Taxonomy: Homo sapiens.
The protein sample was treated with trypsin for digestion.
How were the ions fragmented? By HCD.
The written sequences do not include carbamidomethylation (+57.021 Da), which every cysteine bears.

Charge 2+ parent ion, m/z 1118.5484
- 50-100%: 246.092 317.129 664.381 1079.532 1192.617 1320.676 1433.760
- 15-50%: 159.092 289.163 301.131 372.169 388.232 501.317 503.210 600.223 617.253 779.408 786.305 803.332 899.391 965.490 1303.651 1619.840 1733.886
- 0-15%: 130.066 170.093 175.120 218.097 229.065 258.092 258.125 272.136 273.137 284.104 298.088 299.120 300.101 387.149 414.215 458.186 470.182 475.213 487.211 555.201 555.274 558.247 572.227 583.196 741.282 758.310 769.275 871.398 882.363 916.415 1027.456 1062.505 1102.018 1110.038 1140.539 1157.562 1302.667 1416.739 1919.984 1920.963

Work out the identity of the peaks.
175.120: y1, 289.163: y2, 388.232: y3, 501.317: y4, 664.381: y5, 779.408: y6, 965.490: y7, 1079.532: y8, 1192.617: y9, 1320.676: y10, 1433.760: y11, 1619.840: y12, 1733.886: y13, 246.092: b2, 317.129: b3, 503.210: b4, 617.253: b5, 803.332: b6, 916.415: b7, 1157.562: b9, 272.136: y2-NH3, 1062.505: y8-NH3, 1302.667: y10-H2O, 1303.651: y10-NH3, 1416.739: y11-NH3, 229.065: b2-NH3, 299.120: b3-H2O, 300.101: b3-NH3, 600.223: b5-NH3, 786.305: b6-NH3, 899.391: b7-NH3, 1027.456: b8-NH3, 1140.539: b9-NH3, 218.097: a2, 475.213: a4, 1110.038: p-NH3²⁺, 258.125: int AW, 273.137: int WN-CO, 301.131: int WN, 372.169: int AWN, 414.215: int NWI, 487.211: int WNW, 558.247: int AWNW, 159.092: Imm-W

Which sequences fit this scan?
NMAWNWIQLNWDYLVNR
Probability correct: 99%

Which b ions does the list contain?
b2, b3, b4, b5, b6, b7 and b9.

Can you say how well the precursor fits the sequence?
Theoretical m/z 1118.5415; mass error +6.2 ppm.

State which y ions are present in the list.
y1, y2, y3, y4, y5, y6, y7, y8, y9, y10, y11, y12 and y13.

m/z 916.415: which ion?
The signal at m/z 916.415 is annotated b7: the first 7 residues (NMAWNWI), charge 1+.